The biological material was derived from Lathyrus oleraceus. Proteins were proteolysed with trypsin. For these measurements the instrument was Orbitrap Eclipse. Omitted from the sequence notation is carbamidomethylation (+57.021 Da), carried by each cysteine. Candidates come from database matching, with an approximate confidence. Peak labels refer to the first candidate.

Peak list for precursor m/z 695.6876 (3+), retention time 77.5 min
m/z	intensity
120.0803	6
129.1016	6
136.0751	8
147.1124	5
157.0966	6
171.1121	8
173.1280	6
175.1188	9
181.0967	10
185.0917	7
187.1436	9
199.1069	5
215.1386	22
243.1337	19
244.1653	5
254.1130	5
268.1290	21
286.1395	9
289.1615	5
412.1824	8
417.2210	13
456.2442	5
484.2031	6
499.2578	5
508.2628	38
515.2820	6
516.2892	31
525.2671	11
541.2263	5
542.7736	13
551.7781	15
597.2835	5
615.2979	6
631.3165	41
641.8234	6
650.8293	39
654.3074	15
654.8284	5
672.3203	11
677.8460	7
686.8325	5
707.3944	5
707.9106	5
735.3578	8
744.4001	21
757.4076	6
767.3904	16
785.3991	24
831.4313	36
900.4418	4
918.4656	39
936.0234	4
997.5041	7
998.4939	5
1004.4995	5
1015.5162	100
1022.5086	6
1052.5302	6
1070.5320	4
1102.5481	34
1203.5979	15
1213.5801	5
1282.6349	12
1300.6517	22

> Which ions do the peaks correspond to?
175.1188 (y1 +R), 289.1615 (y2 +N), 417.2210 (y3 +Q), 516.2892 (y4 +V), 631.3165 (y5 +D), 744.4001 (y6 +L), 831.4313 (y7 +S), 918.4656 (y8 +S), 1015.5162 (y9 +P), 508.2628 (y9++), 1102.5481 (y10 +S), 551.7781 (y10++), 1203.5979 (y11 +T), 1300.6517 (y12 +P), 650.8293 (y12++), 243.1337 (b2 +LE), 615.2979 (b6), 672.3203 (b7 +G), 785.3991 (b8 +L), 1070.5320 (b11 +PTS), 499.2578 (y4-NH3), 997.5041 (y9-H2O), 998.4939 (y9-NH3), 542.7736 (y10-H2O++), 1282.6349 (y12-H2O), 641.8234 (y12-H2O++), 484.2031 (b5-H2O), 597.2835 (b6-H2O), 654.3074 (b7-H2O), 767.3904 (b8-H2O), 1052.5302 (b11-H2O), 215.1386 (a2), 757.4076 (a8), 157.0966 (internal-SP-CO), 171.1121 (internal-GI), 181.0967 (internal-PT-H2O), 185.0917 (internal-SP), 199.1069 (internal-PT), 286.1395 (internal-N[Deamidated]GI), 456.2442 (internal-LDVQ)

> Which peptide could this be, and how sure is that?
LESN[Deamidated]GIGLPTSPSSLDVQNR
Estimated confidence: 95%
Competing matches: none found

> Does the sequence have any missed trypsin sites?
Zero missed sites.

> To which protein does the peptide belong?
Rhodanese domain-containing protein (KIW84_052980, A0A9D4WRC5, Pisum sativum), residues 566 to 585.

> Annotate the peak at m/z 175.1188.
The ion y1 gives the peak at m/z 175.1188; it corresponds to the last residue (R), charge 1+.